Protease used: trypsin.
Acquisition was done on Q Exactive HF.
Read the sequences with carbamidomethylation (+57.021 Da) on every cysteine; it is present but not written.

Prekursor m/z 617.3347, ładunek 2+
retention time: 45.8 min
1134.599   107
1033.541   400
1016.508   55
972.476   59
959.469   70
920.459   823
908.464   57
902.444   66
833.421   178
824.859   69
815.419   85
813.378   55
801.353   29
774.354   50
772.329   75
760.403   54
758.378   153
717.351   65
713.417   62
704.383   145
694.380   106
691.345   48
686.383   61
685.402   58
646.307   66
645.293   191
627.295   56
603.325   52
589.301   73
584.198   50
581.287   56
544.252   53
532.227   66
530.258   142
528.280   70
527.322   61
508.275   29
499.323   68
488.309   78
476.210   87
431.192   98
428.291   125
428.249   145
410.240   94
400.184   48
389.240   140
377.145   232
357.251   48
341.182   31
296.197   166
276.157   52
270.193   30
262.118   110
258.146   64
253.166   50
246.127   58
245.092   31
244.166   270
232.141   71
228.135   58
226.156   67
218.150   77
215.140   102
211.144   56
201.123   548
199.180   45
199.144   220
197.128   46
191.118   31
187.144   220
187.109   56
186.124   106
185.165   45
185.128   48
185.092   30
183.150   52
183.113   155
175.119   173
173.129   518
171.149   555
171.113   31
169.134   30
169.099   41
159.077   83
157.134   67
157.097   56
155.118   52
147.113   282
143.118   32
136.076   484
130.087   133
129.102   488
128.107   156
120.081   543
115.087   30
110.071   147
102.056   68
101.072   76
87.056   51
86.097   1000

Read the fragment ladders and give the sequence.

The precursor's neutral mass is 1232.655 Da, given m/z 617.3347 and charge 2+.

y fragments, read from the C-terminus, starting with one water and one proton (19.018):
y1 147.113: +128.095 = K
y2 276.157: +129.044 = E
y3 389.240: +113.083 = L/I
y4 488.309: +99.069 = V
y6 704.383: +216.074 = possibly D + T, or E + S
y7 833.421: +129.038 = E
y8 920.459: +87.038 = S
y9 1033.541: +113.082 = L/I
y10 1134.599: +101.058 = T
From the last y ion up to MH+: 99.06 = V

The steps fix VTLSE{216.074}VLEK, where a mass stands for residues that they leave open. L is written for L/I.

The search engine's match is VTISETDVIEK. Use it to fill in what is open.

- TD: calculated 216.075, observed 216.074
The peptide's calculated mass is 1232.650 Da.

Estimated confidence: 99%
Annotated peaks: 86.097 = L/I immonium, 102.056 = E immonium, 129.102 = y1-18, 130.087 = y1-17, 147.113 = y1, 173.129 = a2, 183.113 = b2-18, 201.123 = b2, 258.146 = y2-18, 276.157 = y2, 296.197 = b3-18, 389.240 = y3, 488.309 = y4, 508.275 = y9-18(2+), 704.383 = y6, 815.419 = y7-18, 833.421 = y7, 902.444 = y8-18, 920.459 = y8, 1016.508 = y9-17, 1033.541 = y9, 1134.599 = y10